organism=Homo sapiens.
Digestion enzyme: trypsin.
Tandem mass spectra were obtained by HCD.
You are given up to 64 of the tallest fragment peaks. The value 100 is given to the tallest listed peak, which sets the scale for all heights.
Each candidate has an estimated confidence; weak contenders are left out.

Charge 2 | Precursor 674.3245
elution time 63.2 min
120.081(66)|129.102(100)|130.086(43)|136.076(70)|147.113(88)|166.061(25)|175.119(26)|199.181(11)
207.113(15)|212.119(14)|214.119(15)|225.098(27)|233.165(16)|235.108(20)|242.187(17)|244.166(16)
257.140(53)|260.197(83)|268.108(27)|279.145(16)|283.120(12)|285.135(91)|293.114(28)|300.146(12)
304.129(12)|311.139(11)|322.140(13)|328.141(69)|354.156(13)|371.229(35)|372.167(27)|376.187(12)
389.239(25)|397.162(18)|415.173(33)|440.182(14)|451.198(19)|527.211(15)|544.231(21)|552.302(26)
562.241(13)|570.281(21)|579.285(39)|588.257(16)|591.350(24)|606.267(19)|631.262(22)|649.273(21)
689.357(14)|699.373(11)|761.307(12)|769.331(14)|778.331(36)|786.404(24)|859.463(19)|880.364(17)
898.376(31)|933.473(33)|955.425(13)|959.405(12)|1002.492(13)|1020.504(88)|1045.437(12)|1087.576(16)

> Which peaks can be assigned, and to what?
immonium F: 120.081
y1-H2O: 129.102
y1-NH3: 130.086
immonium Y: 136.076
y1: 147.113
internal SF-CO: 207.113
internal HS: 225.098
internal SF: 235.108
y2-H2O: 242.187
y2: 260.197
internal YE: 293.114
a2: 300.146
internal SFS-H2O: 304.129
internal FY: 311.139
internal SFS: 322.140
b2: 328.141
internal HSF-H2O: 354.156
y3-H2O: 371.229
internal HSF: 372.167
y3: 389.239
b3-H2O: 397.162
b3: 415.173
internal FYE: 440.182
internal SFYE: 527.211
b4-H2O: 544.231
y4: 552.302
b4: 562.241
y9-H2O(2+): 570.281
y9(2+): 579.285
b5-H2O: 631.262
b5: 649.273
y5: 699.373
b6-H2O: 778.331
y6: 786.404
y7: 933.473
b7: 959.405
y8-H2O: 1002.492
y8: 1020.504

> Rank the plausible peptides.
#1 (carb)-FHSFSFYELK: 99%